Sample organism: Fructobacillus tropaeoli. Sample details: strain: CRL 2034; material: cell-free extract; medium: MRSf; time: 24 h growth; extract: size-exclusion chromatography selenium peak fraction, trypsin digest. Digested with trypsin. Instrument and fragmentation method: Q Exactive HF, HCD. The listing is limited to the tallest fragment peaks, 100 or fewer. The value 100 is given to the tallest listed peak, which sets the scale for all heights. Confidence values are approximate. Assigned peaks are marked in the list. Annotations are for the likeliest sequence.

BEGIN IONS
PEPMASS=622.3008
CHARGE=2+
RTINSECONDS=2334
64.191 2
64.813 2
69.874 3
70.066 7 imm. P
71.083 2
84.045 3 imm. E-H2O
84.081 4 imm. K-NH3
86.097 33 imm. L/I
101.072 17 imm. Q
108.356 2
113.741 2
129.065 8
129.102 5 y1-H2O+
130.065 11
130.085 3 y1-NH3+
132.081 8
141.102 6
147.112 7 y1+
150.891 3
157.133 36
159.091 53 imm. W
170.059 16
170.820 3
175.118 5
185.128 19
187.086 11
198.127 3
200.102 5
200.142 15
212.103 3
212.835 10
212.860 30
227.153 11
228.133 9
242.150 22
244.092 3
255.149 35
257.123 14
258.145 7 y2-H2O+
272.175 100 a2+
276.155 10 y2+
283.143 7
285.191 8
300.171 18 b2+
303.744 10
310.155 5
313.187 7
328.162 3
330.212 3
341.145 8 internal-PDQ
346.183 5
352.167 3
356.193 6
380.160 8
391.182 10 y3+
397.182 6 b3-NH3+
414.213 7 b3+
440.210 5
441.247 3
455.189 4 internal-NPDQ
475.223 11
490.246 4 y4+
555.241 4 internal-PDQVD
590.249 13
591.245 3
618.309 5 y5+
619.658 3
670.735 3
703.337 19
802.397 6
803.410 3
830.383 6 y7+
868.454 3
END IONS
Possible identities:
- WINPDQVDEK (prob. 99%)
Mods: none; Elemental formula: C55H82N14O19; Monoisotopic mass: 1242.5881 Da; Precursor error: -0.8 ppm; Intensity explained: 42%; Backbone bonds with an ion: 7 of 9; Species: Fructobacillus tropaeoli; Measured neutral mass: 1242.587 Da; Residues the ladder does not order: W1-I2, P4-D5
Probably mixed in: ALGAQVLDENGR [z=2] - 175.118: y1+, 185.128: b2+, 242.150: b3+, 313.187: b4+, 346.183: y3+, 441.247: b5+, 475.223: y4+, 590.249: y5+, 703.337: y6+